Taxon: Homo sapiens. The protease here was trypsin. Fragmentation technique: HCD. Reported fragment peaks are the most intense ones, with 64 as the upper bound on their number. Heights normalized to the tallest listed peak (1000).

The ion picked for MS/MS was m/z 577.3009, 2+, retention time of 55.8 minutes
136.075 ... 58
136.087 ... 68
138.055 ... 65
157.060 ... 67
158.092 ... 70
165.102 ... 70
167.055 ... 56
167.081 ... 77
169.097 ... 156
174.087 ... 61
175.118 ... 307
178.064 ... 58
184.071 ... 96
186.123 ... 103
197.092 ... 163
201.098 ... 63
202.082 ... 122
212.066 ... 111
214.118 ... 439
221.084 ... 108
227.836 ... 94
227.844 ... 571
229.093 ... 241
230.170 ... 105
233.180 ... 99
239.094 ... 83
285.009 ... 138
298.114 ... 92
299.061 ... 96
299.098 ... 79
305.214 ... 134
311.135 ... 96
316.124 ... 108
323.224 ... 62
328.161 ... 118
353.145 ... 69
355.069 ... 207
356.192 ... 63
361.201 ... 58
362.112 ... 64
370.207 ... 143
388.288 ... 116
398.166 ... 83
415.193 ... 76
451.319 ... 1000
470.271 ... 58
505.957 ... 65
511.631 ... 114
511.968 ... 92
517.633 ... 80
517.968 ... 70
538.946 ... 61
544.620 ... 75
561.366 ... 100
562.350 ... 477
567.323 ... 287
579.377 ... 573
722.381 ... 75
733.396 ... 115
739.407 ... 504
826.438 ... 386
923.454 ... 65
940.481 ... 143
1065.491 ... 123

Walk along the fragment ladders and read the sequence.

The precursor ion at m/z 577.3009 carries charge 2+, so its neutral mass is 1152.587 Da.

Beginning at water plus a proton (19.018), read the y ions from the C-terminus:
y1 451.319: +432.301 = K(+304.21)
y2 579.377: +128.058 = Q
y3 739.407: +160.030 = C(+57.02)
y4 826.438: +87.031 = S
y5 940.481: +114.043 = N
Remaining mass between the last y ion and MH+: 213.11 = a gap consistent with G + R, or N + V

The b series is read from the N-terminus and starts from a proton (1.007):
b2 214.118: +213.111 = a gap consistent with G + R, or N + V
b3 328.161: +114.043 = N
b4 415.193: +87.032 = S
Mass difference, last b ion to MH+ minus H2O: 720.39 = a stretch of undetermined residues

Partial sequence: [213.111 Da]NSC[Carbamidomethyl]QK[TMTpro].

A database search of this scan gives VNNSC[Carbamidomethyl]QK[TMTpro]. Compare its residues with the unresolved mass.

VN weighs 213.111, for the gap of 213.111.
Calculated mass 1152.588 Da; observed 1152.587 Da.

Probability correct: 98%
Labelled peaks:
174.087  NS-CO internal
184.071  NS-H2O internal
186.123  a2
197.092  b2-NH3
201.098  NN-CO internal
202.082  NS internal
214.118  b2
229.093  NN internal
298.114  NNS-H2O internal
305.214  whole tag
311.135  b3-NH3
316.124  NNS internal
328.161  b3
362.112  NSC[Carbamidomethyl] internal
398.166  b4-NH3
415.193  b4
451.319  y1
561.366  y2-H2O
562.350  y2-NH3
579.377  y2
722.381  y3-NH3
739.407  y3
826.438  y4
923.454  y5-NH3
940.481  y5